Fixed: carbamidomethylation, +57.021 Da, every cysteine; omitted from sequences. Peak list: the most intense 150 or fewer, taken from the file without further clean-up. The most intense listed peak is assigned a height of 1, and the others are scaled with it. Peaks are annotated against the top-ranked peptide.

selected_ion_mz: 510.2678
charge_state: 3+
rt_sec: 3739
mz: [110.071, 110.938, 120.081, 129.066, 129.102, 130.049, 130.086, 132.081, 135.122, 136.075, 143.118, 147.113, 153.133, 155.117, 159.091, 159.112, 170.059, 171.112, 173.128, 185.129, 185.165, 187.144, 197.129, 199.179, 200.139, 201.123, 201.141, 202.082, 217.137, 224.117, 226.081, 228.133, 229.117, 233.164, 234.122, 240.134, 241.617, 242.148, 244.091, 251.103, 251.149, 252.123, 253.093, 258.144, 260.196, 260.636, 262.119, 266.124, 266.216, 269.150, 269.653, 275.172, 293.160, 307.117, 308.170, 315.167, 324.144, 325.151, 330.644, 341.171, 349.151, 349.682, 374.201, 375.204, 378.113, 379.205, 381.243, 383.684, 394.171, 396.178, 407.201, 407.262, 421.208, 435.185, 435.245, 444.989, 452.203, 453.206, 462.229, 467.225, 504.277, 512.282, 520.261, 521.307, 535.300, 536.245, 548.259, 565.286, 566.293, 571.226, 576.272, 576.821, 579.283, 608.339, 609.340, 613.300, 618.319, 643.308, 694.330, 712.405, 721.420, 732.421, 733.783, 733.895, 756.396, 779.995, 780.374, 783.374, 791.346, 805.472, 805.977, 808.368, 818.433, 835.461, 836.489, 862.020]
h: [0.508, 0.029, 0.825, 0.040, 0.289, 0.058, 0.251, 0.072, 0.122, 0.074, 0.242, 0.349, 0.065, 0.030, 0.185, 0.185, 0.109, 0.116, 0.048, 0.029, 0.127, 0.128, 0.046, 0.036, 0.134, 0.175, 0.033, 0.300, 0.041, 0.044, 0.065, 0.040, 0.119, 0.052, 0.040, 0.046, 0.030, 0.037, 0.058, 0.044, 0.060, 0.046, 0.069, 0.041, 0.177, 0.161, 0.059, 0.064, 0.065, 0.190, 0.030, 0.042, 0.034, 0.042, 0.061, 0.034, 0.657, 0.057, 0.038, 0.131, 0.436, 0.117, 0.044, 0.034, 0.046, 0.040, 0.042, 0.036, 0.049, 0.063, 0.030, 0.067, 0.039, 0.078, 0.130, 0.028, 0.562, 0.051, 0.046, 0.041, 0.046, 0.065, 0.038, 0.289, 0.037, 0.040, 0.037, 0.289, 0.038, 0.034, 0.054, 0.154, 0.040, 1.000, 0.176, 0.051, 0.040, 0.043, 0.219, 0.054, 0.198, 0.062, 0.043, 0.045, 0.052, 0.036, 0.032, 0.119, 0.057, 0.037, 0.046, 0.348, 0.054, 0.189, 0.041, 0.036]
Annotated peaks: 147.113: y1 +K, 260.196: y2 +I, 407.262: y3 +F, 521.307: y4 +N, 608.339: y5 +S, 721.420: y6 +L, 835.461: y7 +N, 324.144: b2 +WH, 452.203: b3 +Q, 565.286: b4 +L, 694.330: b5 +E, 808.368: b6 +N, 129.102: y1-H2O, 130.086: y1-NH3, 504.277: y4-NH3, 818.433: y7-NH3, 548.259: b4-NH3, 791.346: b6-NH3, 396.178: b6-NH3++, 780.374: a6, 173.128: int. LS-CO, 200.139: int. NL-CO, 201.123: int. LS, 202.082: int. SN, 226.081: int. EN-H2O, 228.133: int. NL, 234.122: int. NF-CO, 242.148: int. QL, 244.091: int. EN, 262.119: int. NF, 266.124: int. HQ, 315.167: int. NLS, 349.151: int. SNF, 375.204: int. NFI, 379.205: int. HQL, 110.071: immonium H, 120.081: immonium F, 159.091: immonium W, 201.141: int. NL-CO iso1, 325.151: b2 iso1, 453.206: b3 iso1, 566.293: b4 iso1, 609.340: y5 iso1
Assignment: WHQLENLSNFIK
How sure: 99%
Modified residues: none
Matched intensity: 64%
From protein: Calponin-2 (CNN2, Q99439)
Protein positions: 82-93
Protein's organism: Homo sapiens
Measured neutral mass: 1527.782 Da
Stretches of unproven order: W1-H2

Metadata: Species sampled: Homo sapiens. Sample details: strain: HCA2-hTert; material: primary fibroblasts; genotype: ATG7 knockout; treatment: heavy SILAC labeling (13C6 Arg, 13C6 Lys); time: 2 days of labeling; medium: SILAC MEM with 15% dialyzed FBS; setting: confluent quiescent culture. Ion dissociation was performed by HCD.